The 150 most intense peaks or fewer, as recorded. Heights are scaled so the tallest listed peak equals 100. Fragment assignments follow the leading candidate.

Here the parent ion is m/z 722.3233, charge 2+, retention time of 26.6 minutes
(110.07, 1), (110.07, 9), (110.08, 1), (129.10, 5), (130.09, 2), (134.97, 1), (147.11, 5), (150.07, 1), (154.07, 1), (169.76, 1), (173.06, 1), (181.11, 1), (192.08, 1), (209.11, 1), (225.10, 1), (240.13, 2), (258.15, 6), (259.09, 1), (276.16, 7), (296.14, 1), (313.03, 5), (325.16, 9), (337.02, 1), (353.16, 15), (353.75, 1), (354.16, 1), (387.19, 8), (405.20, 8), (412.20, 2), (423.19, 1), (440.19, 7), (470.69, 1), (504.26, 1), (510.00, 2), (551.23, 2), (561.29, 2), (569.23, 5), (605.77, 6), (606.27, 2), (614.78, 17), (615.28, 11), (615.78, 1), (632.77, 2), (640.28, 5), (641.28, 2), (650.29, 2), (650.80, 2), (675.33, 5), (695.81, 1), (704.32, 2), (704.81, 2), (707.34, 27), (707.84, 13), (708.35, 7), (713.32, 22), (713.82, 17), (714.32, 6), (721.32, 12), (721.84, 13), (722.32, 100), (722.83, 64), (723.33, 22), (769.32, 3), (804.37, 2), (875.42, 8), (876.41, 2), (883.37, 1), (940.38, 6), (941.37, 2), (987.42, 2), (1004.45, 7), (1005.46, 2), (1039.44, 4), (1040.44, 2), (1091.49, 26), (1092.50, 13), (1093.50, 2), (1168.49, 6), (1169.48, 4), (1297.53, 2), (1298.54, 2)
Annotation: precursor^2+ (722.32), precursor^2+ isotope (722.83), y10 (1091.49), precursor-H2O^2+ (713.32), precursor^2+ 2nd isotope (723.33), precursor-H2O^2+ isotope (713.82), y11^2+ (614.78), b4 (353.16), y10 isotope (1092.50), y11^2+ isotope (615.28), a4 (325.16), imm. H (110.07), y8 (875.42), y3 (405.20), y3-H2O (387.19), y9 (1004.45), y2 (276.16), b5 (440.19), precursor-H2O^2+ 2nd isotope (714.32), b12 (1168.49), y2-H2O (258.15), b10 (940.38), y11-H2O^2+ (605.77), y1 (147.11), y1-H2O (129.10), b7 (640.28), b6 (569.23), y6 (675.33), b11 (1039.44), b12 isotope (1169.48), b8 (769.32), y7 (804.37), b7 isotope (641.28), y5 (561.29), y9 isotope (1005.46), b13 isotope (1298.54), b6-H2O (551.23), y11-H2O^2+ isotope (606.27), y10 2nd isotope (1093.50), y1-NH3 (130.09), a5 (412.20), b11 isotope (1040.44), b13 (1297.53), y9-NH3 (987.42), y12^2+ (650.29), b9 (883.37), y11^2+ 2nd isotope (615.78), int EE (259.09), b10^2+ (470.69), int HS (225.10), int AH (209.11), int AH-CO (181.11), y4 (504.26), b4 isotope (354.16), int SAH (296.14)
Leading candidate: GSAHSEAENGVEEK
ID confidence: very strong
PTMs: none; Explained intensity: 82%; Protein match: GRAM domain-containing protein 2B (GRAMD2B, Q96HH9)

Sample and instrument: Material from Homo sapiens was analysed. Fragmentation | HCD.